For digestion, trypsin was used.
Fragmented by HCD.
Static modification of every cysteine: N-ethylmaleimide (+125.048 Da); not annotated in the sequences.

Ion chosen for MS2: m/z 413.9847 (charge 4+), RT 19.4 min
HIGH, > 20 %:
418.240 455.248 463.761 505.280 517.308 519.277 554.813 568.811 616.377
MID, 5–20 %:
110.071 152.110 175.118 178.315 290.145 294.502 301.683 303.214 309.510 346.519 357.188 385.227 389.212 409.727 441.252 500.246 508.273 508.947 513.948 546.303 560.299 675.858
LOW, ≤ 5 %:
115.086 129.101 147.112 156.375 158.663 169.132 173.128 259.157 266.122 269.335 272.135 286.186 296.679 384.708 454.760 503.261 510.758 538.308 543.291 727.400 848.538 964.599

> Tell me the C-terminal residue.
Lysine, written K.

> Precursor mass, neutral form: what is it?
It is 1651.910 Da, since (m/z − 1.00728) × 4 gives that value.

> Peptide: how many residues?
Peptide length = 14 residues.

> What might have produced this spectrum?
LDRN(deam)GRPVQVVDRK - good, 95%

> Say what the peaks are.
- b9++, 519.277
- b8++, 455.248
- y3+, 418.240
- y4+, 517.308
- b10++, 568.811
- y5+, 616.377
- b12++, 675.858
- y2++, 152.110
- y2+, 303.214
- b4+, 500.246
- parent-NH3++++, 409.727
- y13+++, 513.948
- b9+++, 346.519
- b6++, 357.188
- b10-NH3++, 560.299
- y1-H2O+, 129.101
- y4++, 259.157
- b9-NH3++, 510.758
- y2-NH3+, 286.186
- y1+, 147.112
- int DR, 272.135

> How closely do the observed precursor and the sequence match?
The calculated value is m/z 413.9852, and the resulting error is -1.3 ppm.

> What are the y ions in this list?
y1, y2, y3, y4, y5 and y13.